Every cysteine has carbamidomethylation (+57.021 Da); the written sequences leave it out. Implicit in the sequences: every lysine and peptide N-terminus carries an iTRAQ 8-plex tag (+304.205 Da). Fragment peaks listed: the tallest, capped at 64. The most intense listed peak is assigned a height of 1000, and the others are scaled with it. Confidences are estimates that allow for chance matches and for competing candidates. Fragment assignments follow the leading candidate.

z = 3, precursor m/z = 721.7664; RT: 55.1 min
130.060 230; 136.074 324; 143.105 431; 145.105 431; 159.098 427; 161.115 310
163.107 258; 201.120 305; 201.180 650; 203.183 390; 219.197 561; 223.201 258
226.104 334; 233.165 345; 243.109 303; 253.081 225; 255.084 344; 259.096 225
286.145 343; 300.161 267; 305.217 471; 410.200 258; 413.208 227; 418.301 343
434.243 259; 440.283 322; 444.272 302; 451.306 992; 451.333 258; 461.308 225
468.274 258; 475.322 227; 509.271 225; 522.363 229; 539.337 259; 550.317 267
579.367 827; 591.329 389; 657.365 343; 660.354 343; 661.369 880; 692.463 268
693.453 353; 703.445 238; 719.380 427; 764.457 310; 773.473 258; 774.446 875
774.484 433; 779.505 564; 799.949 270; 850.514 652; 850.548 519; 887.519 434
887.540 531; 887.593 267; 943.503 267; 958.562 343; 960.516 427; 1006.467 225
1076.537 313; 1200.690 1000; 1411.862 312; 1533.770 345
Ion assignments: b9 1200.690, y3 579.367, y6 850.514, y5 779.505, b6 887.540, y4 692.463, y2 522.363, b2 475.322
ID: GIGEILANQLASLGAK
Assignment confidence: 99%
Precursor error: -5.1 ppm | Backbone bonds with an ion: 8 of 15 | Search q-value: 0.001 | From protein: Ketoreductase domain-containing protein (Ahy_B04g073640, A0A444ZR16) | Neutral mass: 2162.277 Da | Stretches of unproven order: G1-I2, G3-L6, A7-Q9, A15-K16

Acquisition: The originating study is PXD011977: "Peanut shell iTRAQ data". The sample under study is from Arachis hypogaea. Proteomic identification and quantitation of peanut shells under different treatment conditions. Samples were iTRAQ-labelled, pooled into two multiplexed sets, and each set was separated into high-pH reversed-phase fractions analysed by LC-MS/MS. Conditions of this sample: run type: fraction series; material: shell; extract: high-pH reversed-phase peptide fraction; itraq channels: mixed treatment conditions. Digestion of the proteins employed trypsin. Acquired on TripleTOF 5600.